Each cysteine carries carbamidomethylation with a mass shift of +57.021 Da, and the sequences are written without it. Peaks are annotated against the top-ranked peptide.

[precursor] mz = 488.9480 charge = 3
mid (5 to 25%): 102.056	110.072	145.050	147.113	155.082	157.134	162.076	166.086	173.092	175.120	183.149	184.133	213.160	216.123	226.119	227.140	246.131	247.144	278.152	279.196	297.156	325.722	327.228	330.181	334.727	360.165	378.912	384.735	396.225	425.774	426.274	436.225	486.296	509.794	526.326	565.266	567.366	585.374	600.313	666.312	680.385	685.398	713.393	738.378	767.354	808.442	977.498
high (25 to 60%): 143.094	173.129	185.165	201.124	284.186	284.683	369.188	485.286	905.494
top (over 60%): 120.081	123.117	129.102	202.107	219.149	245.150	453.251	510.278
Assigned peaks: 175.12 [y1] | 510.28 [y4] | 680.39 [y6] | 808.44 [y8] | 905.49 [y9] | 453.25 [y9++] | 509.79 [y10++] | 247.14 [b2] | 330.18 [b3-H2O] | 219.15 [a2] | 226.12 [int(PGA)] | 297.16 [int(PGAA)] | 396.23 [int(PGAAV)] | 110.07 [imm. H] | 120.08 [imm. F]
Likeliest peptide: FVTVLPGAAVPHTR
ID confidence: 99%
PTMs: none | Share of listed intensity explained: 32% | Protein: N-acetyl-gamma-glutamyl-phosphate reductase (NAG-PR, D8LSF8) | Protein positions: 281-294 | Organism: Ectocarpus siliculosus | Residues whose order the peaks leave open: F1-V2, T3-V4, G7-A8, A9-V10, P11-T13

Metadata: Species: Ectocarpus siliculosus. Conditions of this sample: strain: Ec32; material: histones from isolated nuclei; extract: acid-extracted histones, SDS-PAGE gel band, protease digest. Enzyme: trypsin. Instrument and fragmentation method: Q Exactive HF-X, HCD.